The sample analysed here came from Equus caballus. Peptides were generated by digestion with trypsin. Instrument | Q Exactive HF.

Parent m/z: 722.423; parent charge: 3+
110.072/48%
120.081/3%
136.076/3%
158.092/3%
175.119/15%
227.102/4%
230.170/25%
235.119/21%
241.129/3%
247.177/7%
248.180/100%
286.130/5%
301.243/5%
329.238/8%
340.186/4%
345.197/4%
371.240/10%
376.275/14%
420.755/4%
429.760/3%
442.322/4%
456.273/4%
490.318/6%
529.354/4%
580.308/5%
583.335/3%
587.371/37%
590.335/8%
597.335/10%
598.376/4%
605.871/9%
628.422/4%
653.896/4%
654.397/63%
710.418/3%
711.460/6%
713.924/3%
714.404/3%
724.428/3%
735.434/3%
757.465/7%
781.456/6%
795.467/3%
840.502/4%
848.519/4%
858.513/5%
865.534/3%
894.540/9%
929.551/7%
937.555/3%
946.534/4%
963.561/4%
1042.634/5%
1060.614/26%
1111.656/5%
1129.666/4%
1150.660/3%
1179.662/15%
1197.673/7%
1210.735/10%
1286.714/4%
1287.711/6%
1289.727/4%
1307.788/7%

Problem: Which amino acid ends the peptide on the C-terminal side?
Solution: Lysine, i.e. K.

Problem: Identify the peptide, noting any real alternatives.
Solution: (+229.16)-VLSVETALSIQAHPNK(+229.16)
Confidence: high, 99%
Other possibilities: none found

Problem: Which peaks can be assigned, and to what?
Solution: immonium H at 110.072, cleaved tag at 230.170, int(HP) at 235.119, a1 at 301.243, b1 at 329.238, y1 at 376.275, b2 at 442.322, y2 at 490.318, b3 at 529.354, y3 at 587.371, b4 at 628.422, y4 at 724.428, b5 at 757.465, y5 at 795.467, b6-H2O at 840.502, b6 at 858.513, b7 at 929.551, b8 at 1042.634, b9-H2O at 1111.656, b9 at 1129.666

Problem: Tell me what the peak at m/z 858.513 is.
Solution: Assignment for m/z 858.513: b6, i.e. the first 6 residues (VLSVET), charge 1+.

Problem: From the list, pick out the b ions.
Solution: b1, b2, b3, b4, b5, b6, b7, b8 and b9.

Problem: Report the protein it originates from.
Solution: Mannose-6-phosphate isomerase (MPI, A0A9L0S621), residues 144 to 159; it is shared, with other genes numbering 1.

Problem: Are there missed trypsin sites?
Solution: Missed sites: 0.